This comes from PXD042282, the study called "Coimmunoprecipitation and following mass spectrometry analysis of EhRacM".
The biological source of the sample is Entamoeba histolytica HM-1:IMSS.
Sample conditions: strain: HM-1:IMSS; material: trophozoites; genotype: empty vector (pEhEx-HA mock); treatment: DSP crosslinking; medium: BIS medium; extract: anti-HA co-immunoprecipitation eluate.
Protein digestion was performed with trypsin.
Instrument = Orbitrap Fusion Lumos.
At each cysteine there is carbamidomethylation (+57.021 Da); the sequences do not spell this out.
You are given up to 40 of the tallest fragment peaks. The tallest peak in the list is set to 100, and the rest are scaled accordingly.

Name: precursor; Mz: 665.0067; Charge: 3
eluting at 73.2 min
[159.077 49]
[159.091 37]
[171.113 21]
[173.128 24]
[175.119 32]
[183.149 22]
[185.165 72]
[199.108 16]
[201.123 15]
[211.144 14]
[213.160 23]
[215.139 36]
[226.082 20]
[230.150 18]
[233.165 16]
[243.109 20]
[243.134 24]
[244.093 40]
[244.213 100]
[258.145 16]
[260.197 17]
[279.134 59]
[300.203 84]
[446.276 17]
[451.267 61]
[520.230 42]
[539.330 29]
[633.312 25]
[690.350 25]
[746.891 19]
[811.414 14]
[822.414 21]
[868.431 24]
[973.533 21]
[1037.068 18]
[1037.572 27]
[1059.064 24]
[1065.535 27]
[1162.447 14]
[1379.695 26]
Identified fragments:
m/z 159.077: b2+
m/z 159.091: imm W
m/z 1065.535: y8+
m/z 1379.695: y11+
m/z 690.350: y11++
m/z 868.431: y14++
m/z 822.414: y6+
m/z 746.891: y12++
m/z 230.150: a3+
m/z 260.197: y2+
m/z 446.276: y3+
m/z 258.145: b3+
m/z 811.414: y13++
Peptide call: TGVNEISNIDKFNDWLK (prob. 99%)
Modifications: none
Calculated monoisotopic mass: 1991.9953 Da
Backbone bonds with an ion: 9 of 16
Protein: Uncharacterized protein (EHI_148090, C4LSX9)
Protein positions: 361-377
Taxon: Entamoeba histolytica
Precursor neutral mass: 1991.998 Da